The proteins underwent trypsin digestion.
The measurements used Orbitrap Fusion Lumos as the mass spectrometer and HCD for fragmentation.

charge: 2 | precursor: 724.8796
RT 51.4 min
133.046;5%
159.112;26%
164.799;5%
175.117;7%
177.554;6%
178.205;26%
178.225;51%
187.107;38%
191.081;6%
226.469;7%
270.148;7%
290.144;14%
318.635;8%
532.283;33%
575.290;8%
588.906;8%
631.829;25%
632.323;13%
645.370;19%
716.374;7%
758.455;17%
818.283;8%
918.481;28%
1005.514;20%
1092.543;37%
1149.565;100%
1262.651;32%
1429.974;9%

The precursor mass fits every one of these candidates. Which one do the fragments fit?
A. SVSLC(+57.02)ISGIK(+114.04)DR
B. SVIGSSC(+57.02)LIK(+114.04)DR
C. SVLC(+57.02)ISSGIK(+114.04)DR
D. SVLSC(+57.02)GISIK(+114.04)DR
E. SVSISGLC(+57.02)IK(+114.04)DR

Option B. The matched b and y ions number 7 for A, 13 for B, 9 for C, 9 for D and 8 for E.

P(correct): 99%
Annotation: y1+ at 175.117 | y2+ at 290.144 | y3+ at 532.283 | y4+ at 645.370 | y5+ at 758.455 | y6+ at 918.481 | y7+ at 1005.514 | y8+ at 1092.543 | y9+ at 1149.565 | y9++ at 575.290 | y10+ at 1262.651 | y10++ at 631.829 | b2+ at 187.107 | a2+ at 159.112